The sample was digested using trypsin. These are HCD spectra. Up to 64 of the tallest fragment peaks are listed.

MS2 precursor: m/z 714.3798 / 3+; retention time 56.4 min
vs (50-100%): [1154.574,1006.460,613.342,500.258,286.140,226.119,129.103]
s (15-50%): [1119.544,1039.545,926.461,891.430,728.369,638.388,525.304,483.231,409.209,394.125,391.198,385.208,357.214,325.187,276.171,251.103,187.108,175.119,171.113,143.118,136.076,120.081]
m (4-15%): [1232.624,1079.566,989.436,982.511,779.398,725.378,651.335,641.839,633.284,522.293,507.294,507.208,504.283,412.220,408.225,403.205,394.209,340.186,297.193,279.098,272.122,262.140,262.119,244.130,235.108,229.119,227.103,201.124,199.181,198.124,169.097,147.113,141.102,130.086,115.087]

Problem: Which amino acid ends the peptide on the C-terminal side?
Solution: R, arginine.

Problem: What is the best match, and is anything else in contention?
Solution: {"GLDVPQVSLIIN(+0.98)YDLPNNR": "high"}

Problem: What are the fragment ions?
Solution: 175.119 y1 | 403.205 y3 | 500.258 y4 | 613.342 y5 | 728.369 y6 | 891.430 y7 | 1006.460 y8 | 1119.544 y9 | 1232.624 y10 | 171.113 b2 | 286.140 b3 | 385.208 b4 | 483.231 y4-NH3 | 989.436 y8-NH3 | 779.398 b8-NH3 | 143.118 a2 | 357.214 a4 | 169.097 int VS-H2O | 187.108 int VS | 198.124 int PQ-CO | 201.124 int SL | 226.119 int PQ | 229.119 int LD | 251.103 int N(+0.98)Y-CO | 279.098 int N(+0.98)Y | 325.187 int VPQ | 394.125 int N(+0.98)YD | 412.220 int PQVS | 507.208 int IN(+0.98)YD | 525.304 int PQVSL | 638.388 int PQVSLI | 136.076 imm. Y

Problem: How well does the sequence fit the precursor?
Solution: Error in ppm: +0.5 (calculated m/z 714.3794).

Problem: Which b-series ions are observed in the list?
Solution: b2, b3 and b4.